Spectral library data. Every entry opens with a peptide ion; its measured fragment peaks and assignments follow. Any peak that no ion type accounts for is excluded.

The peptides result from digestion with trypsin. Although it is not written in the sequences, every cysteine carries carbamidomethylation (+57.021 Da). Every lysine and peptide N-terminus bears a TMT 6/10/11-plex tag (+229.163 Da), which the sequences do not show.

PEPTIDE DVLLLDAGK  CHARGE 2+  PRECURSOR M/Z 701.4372
185.1631 4 internal VL-CO
213.1590 4 internal VL
230.1702 42 cleaved tag
345.1938 51 b1+
376.2743 18 y1+
416.2699 19 a2+
433.2966 16 y2+
444.2638 74 b2+
504.3333 100 y3+
557.3477 74 b3+
619.3591 71 y4+
642.4390 14 a4+
670.4329 92 b4+
692.4346 13 precursor-H2O++
732.4411 77 y5+
783.5146 41 b5+
845.5278 67 y6+
898.5427 72 b6+
958.6086 59 y7+
969.5775 26 b7+
1057.6718 13 y8+
Estimated probability: 99%

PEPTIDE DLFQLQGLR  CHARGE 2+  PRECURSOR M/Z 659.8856
120.0796 62 F immonium
143.1166 41 internal GL-CO
158.0910 90 y1-NH3+
171.1139 5 internal GL
175.1177 100 y1+
230.1696 24 cleaved tag
328.1970 11 y3-NH3+
345.1960 32 b1+
430.2818 8 a2+
458.2786 29 b2+
473.2836 14 y4+
577.3452 7 a3+
586.3657 8 y5+
605.3444 34 b3+
650.8794 19 precursor-H2O++
651.3724 26 precursor-NH3++
705.4155 11 a4+
714.4234 15 y6+
733.4054 47 b4+
818.4965 7 a5+
846.4904 36 b5+
861.4944 33 y7+
974.5576 46 b6+
1031.5804 14 b7+
1144.6555 6 b8+
Estimated probability: 99%

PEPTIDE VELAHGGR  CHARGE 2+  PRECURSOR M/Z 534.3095
110.0704 100 H immonium
112.0852 5 R-NH3 immonium
157.1085 6 y1-H2O+
158.0919 23 y1-NH3+
167.0918 7 internal HG-CO
175.1181 38 y1+
181.1057 6 internal AH-CO
195.0859 13 internal HG
209.1022 8 internal AH
230.1687 20 cleaved tag
272.1374 3 y3-NH3+
301.2446 3 a1+
390.2291 4 b5++
409.1936 3 y4-NH3+
426.2172 3 y4+
458.2794 13 b2+
497.2615 3 y5+
525.3024 6 precursor-H2O++
525.7933 7 precursor-NH3++
543.3652 5 a3+
571.3643 11 b3+
610.3369 6 y6+
614.4092 6 a4+
642.3993 42 b4+
739.3812 21 y7+
779.4541 3 b5+
836.4796 4 b6+
893.4985 3 b7+
Estimated probability: 99%

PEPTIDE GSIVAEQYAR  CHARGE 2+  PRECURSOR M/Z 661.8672
112.0857 4 R-NH3 immonium
136.0742 64 Y immonium
158.0917 52 y1-NH3+
171.1110 6 internal VA
175.1179 100 y1+
201.0865 23 internal AE
229.1290 30 y2-NH3+
230.1706 67 cleaved tag
235.1066 8 internal YA
346.2297 6 a2+
459.3143 5 a3+
487.3054 14 b3+
537.2792 21 y4+
586.3762 34 b4+
652.8581 10 precursor-H2O++
653.3624 10 precursor-NH3++
657.4133 30 b5+
666.3177 6 y5+
737.3566 14 y6+
758.4578 4 a6+
786.4511 21 b6+
836.4249 13 y7+
886.5185 4 a7+
914.5109 20 b7+
1036.5417 7 y9+
1049.5818 4 a8+
1077.5807 4 b8+
1148.5989 12 b9+
Estimated probability: 99%